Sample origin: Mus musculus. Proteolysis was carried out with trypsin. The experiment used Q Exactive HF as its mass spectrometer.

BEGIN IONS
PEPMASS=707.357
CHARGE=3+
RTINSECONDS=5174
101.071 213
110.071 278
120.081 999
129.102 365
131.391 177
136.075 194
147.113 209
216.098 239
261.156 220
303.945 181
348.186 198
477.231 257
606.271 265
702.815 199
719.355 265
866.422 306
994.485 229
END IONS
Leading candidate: AGSPGSEVVTLQQFLEESNK
Match confidence: strong
Elemental formula: C91H146N24O34
Theoretical neutral mass: 2119.0433 Da
Bonds covered: 9 of 19
Taxon: Mus musculus
Order not fixed by the main ion series: A1-S3, P4-Q12
Peaks accounted for:
147.113,y1 +K
261.156,y2 +N
348.186,y3 +S
477.231,y4 +E
606.271,y5 +E
719.355,y6 +L
866.422,y7 +F
994.485,y8 +Q
216.098,b3 +AGS
129.102,y1-H2O
101.071,a2
120.081,imm(F)